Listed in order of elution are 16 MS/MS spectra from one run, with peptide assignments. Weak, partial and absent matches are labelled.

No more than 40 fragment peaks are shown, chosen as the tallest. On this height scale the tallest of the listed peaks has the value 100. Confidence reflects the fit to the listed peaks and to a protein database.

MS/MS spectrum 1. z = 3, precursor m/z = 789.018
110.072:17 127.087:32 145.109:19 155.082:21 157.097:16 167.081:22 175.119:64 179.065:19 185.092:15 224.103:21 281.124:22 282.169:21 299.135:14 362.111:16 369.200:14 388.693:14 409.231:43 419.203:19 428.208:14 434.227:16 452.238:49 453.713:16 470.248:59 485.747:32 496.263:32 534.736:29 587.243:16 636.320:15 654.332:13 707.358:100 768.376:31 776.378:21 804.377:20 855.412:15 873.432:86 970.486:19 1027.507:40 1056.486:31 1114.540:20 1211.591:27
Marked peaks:
- y1, 175.12
- y3, 409.23
- y4, 496.26
- y6, 707.36
- y9++, 534.74
- b1, 282.17
- b2, 369.20
- b3, 470.25
- b5, 654.33
- b6, 768.38
- b7, 855.41
- b7++, 428.21
- b9, 1056.49
- y7-H3PO4, 776.38
- y7-H3PO4++, 388.69
- y8-H3PO4, 873.43
- y9-H3PO4, 970.49
- y9-H3PO4++, 485.75
- y10-H3PO4, 1027.51
- y11-H3PO4, 1114.54
- y12-H3PO4, 1211.59
- b3-H2O, 452.24
- b5-H2O, 636.32
- b7-H2O++, 419.20
- internal GP-CO, 127.09
- internal GP, 155.08
- internal PS-CO, 157.10
- internal PS-H2O, 167.08
- internal PS, 185.09
- internal PSN-H2O, 281.12
- internal PSN, 299.14
- internal PPS[Phospho], 362.11
- internal PSNSSN, 587.24
- Imm-H, 110.07
- intact tag, 145.11
Leading candidate: [iTRAQ4plex]-HSTPSNSSNPSGPPS[Phospho]PNSPHR (99%)
Intensity explained: 92% | Protein match: Serine/threonine-protein kinase MRCK beta (Cdc42bpb, Q7TT50) | Residues: 1678-1698

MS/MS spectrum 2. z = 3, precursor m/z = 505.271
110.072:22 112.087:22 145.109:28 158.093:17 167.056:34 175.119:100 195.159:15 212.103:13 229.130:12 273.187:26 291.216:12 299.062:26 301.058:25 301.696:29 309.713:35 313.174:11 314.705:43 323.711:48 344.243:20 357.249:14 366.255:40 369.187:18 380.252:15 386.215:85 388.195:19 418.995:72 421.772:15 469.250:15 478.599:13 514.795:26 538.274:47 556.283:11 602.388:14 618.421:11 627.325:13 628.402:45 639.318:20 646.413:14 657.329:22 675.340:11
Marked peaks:
- y1, 175.12
- y3, 386.22
- b3++, 273.19
- b4, 646.41
- b4++, 323.71
- b5++, 380.25
- y1-NH3, 158.09
- y3-NH3, 369.19
- y4-H3PO4, 469.25
- y5-H3PO4, 556.28
- y6-H3PO4, 657.33
- b4-H2O, 628.40
- b4-H2O++, 314.71
- b6-H2O++, 421.77
- a4, 618.42
- internal PN, 212.10
- Imm-R-NH3, 112.09
- intact tag, 145.11
Leading candidate: [iTRAQ4plex]-K[iTRAQ4plex]AGTITST[Phospho]PNR (90%) or [iTRAQ4plex]-K[iTRAQ4plex]AGTITS[Phospho]TPNR (5%)
Intensity explained: 51% | Protein match: Protein phosphatase 1H (Ppm1h, Q3UYC0) | Residues: 106-116

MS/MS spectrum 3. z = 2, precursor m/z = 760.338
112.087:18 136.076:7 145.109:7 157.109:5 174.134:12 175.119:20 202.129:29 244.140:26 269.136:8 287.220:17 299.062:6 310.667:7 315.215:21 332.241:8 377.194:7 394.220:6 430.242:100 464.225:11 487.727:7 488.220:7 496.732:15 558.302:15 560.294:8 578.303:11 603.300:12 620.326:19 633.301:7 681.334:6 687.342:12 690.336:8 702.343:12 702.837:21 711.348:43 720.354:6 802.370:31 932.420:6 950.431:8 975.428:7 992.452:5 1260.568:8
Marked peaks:
- y1, 175.12
- b1, 202.13
- b2, 315.22
- b3, 430.24
- b4, 558.30
- b5, 687.34
- b6, 802.37
- y1-H2O, 157.11
- y2-H3PO4, 244.14
- y5-H3PO4, 620.33
- y5-H3PO4++, 310.67
- y8-H3PO4, 992.45
- y8-H3PO4++, 496.73
- a1, 174.13
- a2, 287.22
- precursor-H3PO4++, 711.35
- internal YGR, 377.19
- Imm-R-NH3, 112.09
- Imm-Y, 136.08
- intact tag, 145.11
Leading candidate: [iTRAQ4plex]-GLDQEDYGRS[Phospho]R (99%)
Intensity explained: 71% | Protein match: Tight junction protein 2 (Tjp2, Q9Z0U1) | Residues: 177-187

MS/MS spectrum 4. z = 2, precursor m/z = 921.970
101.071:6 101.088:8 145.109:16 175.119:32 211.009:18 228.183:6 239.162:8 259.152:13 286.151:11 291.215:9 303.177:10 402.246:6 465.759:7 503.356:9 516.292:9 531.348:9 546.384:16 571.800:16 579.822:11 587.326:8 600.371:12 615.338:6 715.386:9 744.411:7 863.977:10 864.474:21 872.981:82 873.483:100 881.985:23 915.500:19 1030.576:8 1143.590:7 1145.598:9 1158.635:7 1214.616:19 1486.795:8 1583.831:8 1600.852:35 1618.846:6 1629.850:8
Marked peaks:
- y1, 175.12
- y2, 303.18
- y3, 402.25
- y4, 516.29
- y5, 587.33
- y6, 715.39
- y8, 915.50
- y10, 1145.60
- b1, 259.15
- b2, 531.35
- y2-NH3, 286.15
- y11-H3PO4, 1214.62
- b3-H3PO4, 600.37
- b7-H3PO4, 1030.58
- b8-H3PO4, 1158.64
- b8-H3PO4++, 579.82
- b9-H3PO4++, 615.34
- a2, 503.36
- precursor-H3PO4++, 872.98
- Imm-Q, 101.07
- intact tag, 145.11
- precursor-H3PO4++ iso1, 873.48
Leading candidate: [iTRAQ4plex]-NK[iTRAQ4plex]S[Phospho]TESLQANVQR (98%)
Intensity explained: 65% | Protein match: Large ribosomal subunit protein eL13 (Rpl13, P47963) | Residues: 104-116

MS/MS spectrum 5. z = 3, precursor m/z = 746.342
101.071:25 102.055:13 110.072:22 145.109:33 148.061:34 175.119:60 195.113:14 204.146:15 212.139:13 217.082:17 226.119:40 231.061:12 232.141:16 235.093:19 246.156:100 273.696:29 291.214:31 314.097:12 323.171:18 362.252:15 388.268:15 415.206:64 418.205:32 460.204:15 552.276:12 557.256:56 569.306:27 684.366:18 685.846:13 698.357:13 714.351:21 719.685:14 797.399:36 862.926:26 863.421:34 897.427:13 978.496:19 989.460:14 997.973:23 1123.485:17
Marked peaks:
- y1, 175.12
- y2, 246.16
- y5, 569.31
- y7, 797.40
- y12++, 685.85
- y15++, 862.93
- b1, 232.14
- y5-NH3, 552.28
- y16-H3PO4++, 897.43
- b3-H3PO4, 415.21
- a1, 204.15
- internal QETT, 460.20
- internal PQETT, 557.26
- Imm-Q, 101.07
- Imm-E, 102.06
- intact tag, 145.11
- y15++ iso1, 863.42
Leading candidate: [iTRAQ4plex]-SNS[Phospho]PQETTQSRPMPPEAR (90%)
Intensity explained: 55% | Protein match: BCL-6 corepressor (Bcor, Q8CGN4) | Residues: 1441-1458

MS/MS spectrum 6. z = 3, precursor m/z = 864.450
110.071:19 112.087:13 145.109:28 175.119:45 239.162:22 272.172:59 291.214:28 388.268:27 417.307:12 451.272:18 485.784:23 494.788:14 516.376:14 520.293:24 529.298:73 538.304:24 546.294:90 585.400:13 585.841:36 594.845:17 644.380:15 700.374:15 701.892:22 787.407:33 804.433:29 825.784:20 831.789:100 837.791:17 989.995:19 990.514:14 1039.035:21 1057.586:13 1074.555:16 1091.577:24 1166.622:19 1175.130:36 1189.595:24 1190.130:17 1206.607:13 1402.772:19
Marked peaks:
- y1, 175.12
- y2, 272.17
- y7, 804.43
- y10, 1091.58
- y10++, 546.29
- y11, 1206.61
- b1, 417.31
- b2, 516.38
- y6-NH3, 700.37
- y7-NH3, 787.41
- y10-NH3, 1074.56
- b3-H3PO4, 585.40
- b6-H3PO4++, 451.27
- b7-H3PO4++, 494.79
- b8-H3PO4++, 538.30
- b9-H3PO4++, 594.85
- b10-H3PO4++, 644.38
- b11-H3PO4, 1402.77
- b11-H3PO4++, 701.89
- precursor-H3PO4+++, 831.79
- Imm-R-NH3, 112.09
- intact tag, 145.11
Leading candidate: [iTRAQ4plex]-K[iTRAQ4plex]VS[Phospho]QSTSSLVDTSVSTTSRPR (50%) or [iTRAQ4plex]-K[iTRAQ4plex]VSQST[Phospho]SSLVDTSVSTTSRPR (15%) or [iTRAQ4plex]-K[iTRAQ4plex]VSQS[Phospho]TSSLVDTSVSTTSRPR (15%) or [iTRAQ4plex]-K[iTRAQ4plex]VSQSTS[Phospho]SLVDTSVSTTSRPR (10%)
Protein match: Patatin-like phospholipase domain-containing protein 6 (Pnpla6, Q3TRM4) | Residues: 98-118

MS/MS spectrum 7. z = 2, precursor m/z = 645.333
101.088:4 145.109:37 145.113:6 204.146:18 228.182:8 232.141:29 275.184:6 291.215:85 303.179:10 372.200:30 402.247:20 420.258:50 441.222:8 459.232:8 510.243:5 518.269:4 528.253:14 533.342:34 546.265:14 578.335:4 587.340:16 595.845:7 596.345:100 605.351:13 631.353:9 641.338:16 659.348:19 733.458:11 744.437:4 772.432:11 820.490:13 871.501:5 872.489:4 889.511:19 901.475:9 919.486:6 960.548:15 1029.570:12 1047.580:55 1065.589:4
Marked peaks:
- y1, 291.22
- y2, 420.26
- y3, 533.34
- y5, 733.46
- y6, 820.49
- b1, 232.14
- b2, 303.18
- y2-H2O, 402.25
- y7-H3PO4, 889.51
- y8-H3PO4, 960.55
- b3-H3PO4, 372.20
- b4-H3PO4, 459.23
- b5-H3PO4, 546.27
- b6-H3PO4, 659.35
- b7-H3PO4, 772.43
- b8-H3PO4, 901.48
- a1, 204.15
- a2, 275.18
- precursor-H3PO4++, 596.35
- intact tag, 145.11
Leading candidate: [iTRAQ4plex]-SAS[Phospho]SSLLEK[iTRAQ4plex] (98%)
Intensity explained: 72% | Protein match: Protein phosphatase 1 regulatory subunit 12C (Ppp1r12c, Q3UMT1) | Residues: 452-460

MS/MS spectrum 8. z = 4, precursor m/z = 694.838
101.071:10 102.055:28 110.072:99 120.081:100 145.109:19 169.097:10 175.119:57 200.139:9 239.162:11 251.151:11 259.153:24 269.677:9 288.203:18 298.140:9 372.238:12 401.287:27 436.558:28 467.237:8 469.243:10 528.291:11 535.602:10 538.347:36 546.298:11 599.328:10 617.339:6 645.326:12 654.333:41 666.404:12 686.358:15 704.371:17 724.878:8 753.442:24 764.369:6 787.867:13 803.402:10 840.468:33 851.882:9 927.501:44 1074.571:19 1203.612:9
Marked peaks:
- y1, 175.12
- y2, 288.20
- y3, 401.29
- y4, 538.35
- y4++, 269.68
- y5, 666.40
- y6, 753.44
- y7, 840.47
- y8, 927.50
- y9, 1074.57
- y10, 1203.61
- y12++, 686.36
- b1, 259.15
- b2, 372.24
- b4, 546.30
- b5, 617.34
- b6, 704.37
- b15++, 851.88
- b4-H2O, 528.29
- b5-H2O, 599.33
- b12-H3PO4++, 654.33
- internal PA, 169.10
- internal HL, 251.15
- internal PAE, 298.14
- Imm-Q, 101.07
- Imm-E, 102.06
- Imm-H, 110.07
- Imm-F, 120.08
- intact tag, 145.11
Leading candidate: [iTRAQ4plex]-NLSSASHGPRSS[Phospho]PAEFSSSQHLLR (90%) or [iTRAQ4plex]-NLSSASHGPRS[Phospho]SPAEFSSSQHLLR (5%)
Intensity explained: 86% | Protein match: GRB2-associated-binding protein 2 (Gab2, Q9Z1S8) | Residues: 132-155

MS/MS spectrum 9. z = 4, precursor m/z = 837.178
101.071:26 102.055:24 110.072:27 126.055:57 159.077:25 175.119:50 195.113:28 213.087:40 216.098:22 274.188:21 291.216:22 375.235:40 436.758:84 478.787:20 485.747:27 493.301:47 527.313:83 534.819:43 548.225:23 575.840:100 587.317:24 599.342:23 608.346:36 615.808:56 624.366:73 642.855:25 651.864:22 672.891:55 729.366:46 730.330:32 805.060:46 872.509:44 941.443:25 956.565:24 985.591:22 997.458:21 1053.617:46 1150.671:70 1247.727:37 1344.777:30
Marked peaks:
- y1, 175.12
- y3, 375.24
- y5, 587.32
- y7, 956.57
- y7++, 478.79
- y8, 1053.62
- y8++, 527.31
- y9, 1150.67
- y9++, 575.84
- y10, 1247.73
- y10++, 624.37
- y11, 1344.78
- y11++, 672.89
- b6++, 485.75
- b6-H3PO4, 872.51
- b6-H3PO4++, 436.76
- b7-H3PO4, 985.59
- b7-H3PO4++, 493.30
- b9-H3PO4++, 608.35
- b10-H3PO4++, 651.86
- internal SA, 159.08
- internal PP, 195.11
- internal PD, 213.09
- internal SQ, 216.10
- Imm-Q, 101.07
- Imm-E, 102.06
Leading candidate: [iTRAQ4plex]-SK[iTRAQ4plex]GS[Phospho]LEITESQSADAEPPPPPK[iTRAQ4plex]PDLSR (45%) or [iTRAQ4plex]-S[Phospho]K[iTRAQ4plex]GSLEITESQSADAEPPPPPK[iTRAQ4plex]PDLSR (40%)
Protein match: Palmitoyltransferase ZDHHC5 (Zdhhc5, Q8VDZ4) | Residues: 296-322

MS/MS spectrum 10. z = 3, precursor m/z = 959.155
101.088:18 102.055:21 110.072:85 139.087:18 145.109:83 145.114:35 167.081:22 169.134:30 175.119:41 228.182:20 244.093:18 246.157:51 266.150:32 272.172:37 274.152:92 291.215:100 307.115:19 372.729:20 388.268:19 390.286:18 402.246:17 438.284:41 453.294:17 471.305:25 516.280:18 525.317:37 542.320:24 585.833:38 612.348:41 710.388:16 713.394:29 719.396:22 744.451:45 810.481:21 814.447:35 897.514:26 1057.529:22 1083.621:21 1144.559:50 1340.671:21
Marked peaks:
- y1, 291.22
- y2, 438.28
- y3, 525.32
- y4, 612.35
- y5, 713.39
- y6, 814.45
- y8, 1057.53
- y9, 1144.56
- y11, 1340.67
- b1, 274.15
- b4, 744.45
- b4++, 372.73
- b7, 1083.62
- b7++, 542.32
- b8++, 585.83
- b11-H3PO4++, 719.40
- a1, 246.16
- internal NE, 244.09
- internal PTK[iTRAQ4plex]-H2O, 453.29
- internal PTK[iTRAQ4plex], 471.31
- internal PTK[iTRAQ4plex]PLE, 810.48
- Imm-E, 102.06
- intact tag, 145.11
Leading candidate: [iTRAQ4plex]-EPTK[iTRAQ4plex]PLESPTS[Phospho]PVSNETTSSFK[iTRAQ4plex] (80%) or [iTRAQ4plex]-EPTK[iTRAQ4plex]PLESPT[Phospho]SPVSNETTSSFK[iTRAQ4plex] (10%) or [iTRAQ4plex]-EPTK[iTRAQ4plex]PLES[Phospho]PTSPVSNETTSSFK[iTRAQ4plex] (5%)
Protein match: A-kinase anchor protein 12 (Akap12, Q9WTQ5) | Residues: 263-284

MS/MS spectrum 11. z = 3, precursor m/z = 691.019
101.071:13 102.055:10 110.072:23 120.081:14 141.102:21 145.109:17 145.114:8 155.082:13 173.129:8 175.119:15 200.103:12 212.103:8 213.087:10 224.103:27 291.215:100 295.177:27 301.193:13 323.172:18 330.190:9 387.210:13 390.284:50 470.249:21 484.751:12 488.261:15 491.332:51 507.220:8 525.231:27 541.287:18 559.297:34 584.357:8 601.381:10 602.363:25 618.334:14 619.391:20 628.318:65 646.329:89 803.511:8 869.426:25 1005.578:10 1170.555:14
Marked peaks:
- y1, 291.22
- y2, 390.28
- y3, 491.33
- y4, 619.39
- y6, 803.51
- y8, 1005.58
- b2, 330.19
- b3, 387.21
- b4, 488.26
- b5, 559.30
- b6, 646.33
- y4-H2O, 601.38
- y4-NH3, 602.36
- y4-H2O++, 301.19
- b4-H2O, 470.25
- b5-H2O, 541.29
- b6-H2O, 628.32
- b9-H3PO4, 869.43
- b12-H3PO4, 1170.56
- a6, 618.33
- internal PG, 155.08
- internal AQ, 200.10
- Imm-Q, 101.07
- intact tag, 145.11
Leading candidate: [iTRAQ4plex]-GQGTASPGS[Phospho]VSDLAQTVK[iTRAQ4plex] (95%)
Intensity explained: 73% | Protein match: Adenylate cyclase type 9 (Adcy9, P51830) | Residues: 605-622

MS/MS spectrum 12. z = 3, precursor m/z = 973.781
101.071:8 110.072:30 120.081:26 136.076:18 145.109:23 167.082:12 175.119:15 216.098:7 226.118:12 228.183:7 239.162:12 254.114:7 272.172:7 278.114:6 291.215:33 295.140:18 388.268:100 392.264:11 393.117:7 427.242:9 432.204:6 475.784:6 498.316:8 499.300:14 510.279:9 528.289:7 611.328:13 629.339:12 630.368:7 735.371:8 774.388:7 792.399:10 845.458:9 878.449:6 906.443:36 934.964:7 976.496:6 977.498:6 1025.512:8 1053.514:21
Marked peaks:
- y1, 291.22
- y2, 388.27
- y4, 630.37
- y6, 845.46
- y7, 976.50
- b4, 427.24
- b5, 528.29
- b6, 629.34
- b7, 792.40
- b8, 906.44
- b9, 1053.51
- y3-H2O, 498.32
- y3-NH3, 499.30
- b5-H2O, 510.28
- b6-H2O, 611.33
- b7-H2O, 774.39
- a8, 878.45
- a9, 1025.51
- internal TN, 216.10
- internal PQ, 226.12
- internal YN, 278.11
- internal PQS[Phospho], 393.12
- Imm-Q, 101.07
- Imm-F, 120.08
- Imm-Y, 136.08
- intact tag, 145.11
- y7 iso1, 977.50
Leading candidate: [iTRAQ4plex]-AGPGTTYNFPQS[Phospho]PSANEMTNNQPK[iTRAQ4plex] (75%) or [iTRAQ4plex]-AGPGTTYNFPQSPS[Phospho]ANEMTNNQPK[iTRAQ4plex] (15%)
Protein match: Melanoma-associated antigen D1 (Maged1, Q9QYH6) | Residues: 155-178

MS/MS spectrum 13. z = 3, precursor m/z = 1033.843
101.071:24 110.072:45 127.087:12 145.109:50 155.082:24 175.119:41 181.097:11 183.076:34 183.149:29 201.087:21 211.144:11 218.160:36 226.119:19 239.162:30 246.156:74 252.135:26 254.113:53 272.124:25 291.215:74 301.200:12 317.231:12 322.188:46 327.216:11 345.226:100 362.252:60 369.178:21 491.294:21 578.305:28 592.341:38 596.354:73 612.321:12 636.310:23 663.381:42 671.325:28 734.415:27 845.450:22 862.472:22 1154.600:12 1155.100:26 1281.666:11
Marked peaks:
- y1, 291.22
- y2, 362.25
- y3, 491.29
- y4, 592.34
- y5, 663.38
- y6, 734.42
- y7, 862.47
- b1, 246.16
- b2, 345.23
- y7-NH3, 845.45
- y22-H3PO4++, 1154.60
- b2-H2O, 327.22
- b5-H3PO4, 596.35
- b11-H3PO4++, 636.31
- a1, 218.16
- a2, 317.23
- internal EA-H2O, 183.08
- internal PL-CO, 183.15
- internal EA, 201.09
- internal PL, 211.14
- Imm-Q, 101.07
- intact tag, 145.11
- y22-H3PO4++ iso1, 1155.10
Leading candidate: [iTRAQ4plex]-TVPAT[Phospho]PPRTGS[Phospho]PLTVATGNDQAATEAK[iTRAQ4plex] (80%) or [iTRAQ4plex]-TVPAT[Phospho]PPRT[Phospho]GSPLTVATGNDQAATEAK[iTRAQ4plex] (5%) or another sequence or form (15%)
Protein match: SH3-containing GRB2-like protein 3-interacting protein 1 (Sgip1, Q8VD37) | Residues: 255-281

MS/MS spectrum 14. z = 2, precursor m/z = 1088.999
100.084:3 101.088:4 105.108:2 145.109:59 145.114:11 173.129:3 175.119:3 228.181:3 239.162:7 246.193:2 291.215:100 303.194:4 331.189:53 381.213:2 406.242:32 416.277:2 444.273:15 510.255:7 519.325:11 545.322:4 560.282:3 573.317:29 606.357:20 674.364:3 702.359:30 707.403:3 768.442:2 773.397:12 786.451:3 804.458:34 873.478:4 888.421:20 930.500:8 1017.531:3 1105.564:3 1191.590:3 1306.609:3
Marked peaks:
- y1, 291.22
- y2, 406.24
- y3, 519.33
- y4, 606.36
- y5, 707.40
- y6, 804.46
- b1, 331.19
- b2, 444.27
- b3, 573.32
- b4, 702.36
- b5, 773.40
- b6, 888.42
- y6-H2O, 786.45
- y7-H3PO4, 873.48
- y8-H3PO4, 930.50
- y9-H3PO4, 1017.53
- y11-H3PO4, 1191.59
- a1, 303.19
- a2, 416.28
- a3, 545.32
- a4, 674.36
- intact tag, 145.11
Leading candidate: [iTRAQ4plex]-WLEEADSSSGS[Phospho]PTSIDK[iTRAQ4plex] (98%)
Intensity explained: 89% | Protein match: POU domain, class 3, transcription factor 2 (Pou3f2, P31360) | Residues: 333-349

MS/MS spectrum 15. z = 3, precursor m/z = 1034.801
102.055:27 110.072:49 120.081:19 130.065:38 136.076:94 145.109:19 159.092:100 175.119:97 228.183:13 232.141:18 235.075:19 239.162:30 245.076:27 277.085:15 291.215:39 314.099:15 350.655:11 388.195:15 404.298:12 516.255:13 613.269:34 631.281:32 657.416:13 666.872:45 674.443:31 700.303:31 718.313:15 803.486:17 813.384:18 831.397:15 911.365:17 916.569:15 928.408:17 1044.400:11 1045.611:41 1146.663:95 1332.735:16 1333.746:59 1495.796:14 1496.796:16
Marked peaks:
- y1, 175.12
- y4, 674.44
- y5, 803.49
- y6, 916.57
- y7, 1045.61
- y8, 1146.66
- y9, 1332.74
- y9++, 666.87
- y10, 1495.80
- b1, 232.14
- b8, 1044.40
- y4-NH3, 657.42
- b3-H3PO4, 388.20
- b4-H3PO4, 516.26
- b5-H3PO4, 631.28
- b6-H3PO4, 718.31
- b7-H3PO4, 831.40
- b7-H2O, 911.37
- internal SM[Oxidation], 235.08
- internal DE, 245.08
- internal M[Oxidation]E, 277.09
- Imm-E, 102.06
- Imm-Y, 136.08
- Imm-W, 159.09
- intact tag, 145.11
- y10 iso1, 1496.80
Leading candidate: [iTRAQ4plex]-SSS[Phospho]QDSLDESM[Oxidation]EAYWTELENIK[iTRAQ4plex]R (55%) or [iTRAQ4plex]-SS[Phospho]SQDSLDESM[Oxidation]EAYWTELENIK[iTRAQ4plex]R (40%)
Protein match: Rho GTPase-activating protein 18 (Arhgap18, Q8K0Q5) | Residues: 63-85

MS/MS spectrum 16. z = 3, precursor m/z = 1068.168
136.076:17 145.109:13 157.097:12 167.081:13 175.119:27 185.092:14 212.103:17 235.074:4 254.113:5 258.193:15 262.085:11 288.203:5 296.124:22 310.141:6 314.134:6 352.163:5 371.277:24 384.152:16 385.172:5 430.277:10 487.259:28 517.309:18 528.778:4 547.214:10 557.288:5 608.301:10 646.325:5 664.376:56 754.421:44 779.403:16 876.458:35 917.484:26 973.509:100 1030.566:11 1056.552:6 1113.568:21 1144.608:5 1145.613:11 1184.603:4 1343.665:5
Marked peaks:
- y1, 175.12
- y2, 288.20
- y4, 430.28
- y5, 517.31
- y6, 664.38
- y7, 779.40
- y8, 876.46
- y9, 973.51
- y9++, 487.26
- b1, 258.19
- b2, 371.28
- b6, 754.42
- b7, 917.48
- b8, 1030.57
- b9, 1144.61
- y10-H3PO4, 1056.55
- y10-H3PO4++, 528.78
- y11-H3PO4, 1113.57
- y11-H3PO4++, 557.29
- y12-H3PO4, 1184.60
- internal SP-CO, 157.10
- internal SP-H2O, 167.08
- internal SP, 185.09
- internal PN, 212.10
- internal M[Oxidation]S, 235.07
- internal NM[Oxidation], 262.09
- internal PSE-H2O, 296.12
- internal PPD, 310.14
- internal PSE, 314.13
- internal PNGD, 384.15
- internal PSEA, 385.17
- internal PNGDY, 547.21
- Imm-Y, 136.08
- intact tag, 145.11
Leading candidate: [iTRAQ4plex]-LLPNGDYLNM[Oxidation]SPSEAGTAGT[Phospho]PPDFSAALR (99%)
Intensity explained: 94% | Protein match: Insulin receptor substrate 2 (Irs2, P81122) | Residues: 752-780

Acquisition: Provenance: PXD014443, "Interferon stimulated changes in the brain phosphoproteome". The biological material was derived from Mus musculus. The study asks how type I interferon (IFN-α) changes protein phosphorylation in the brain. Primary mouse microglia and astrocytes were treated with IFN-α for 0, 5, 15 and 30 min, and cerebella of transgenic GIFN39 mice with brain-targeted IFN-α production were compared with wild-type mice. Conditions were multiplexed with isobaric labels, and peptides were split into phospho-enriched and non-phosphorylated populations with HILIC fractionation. Recorded for this sample: material: primary astrocytes; extract: singly phosphorylated peptides; fraction: 2. Proteins were subjected to digestion with trypsin. Spectra from Q Exactive.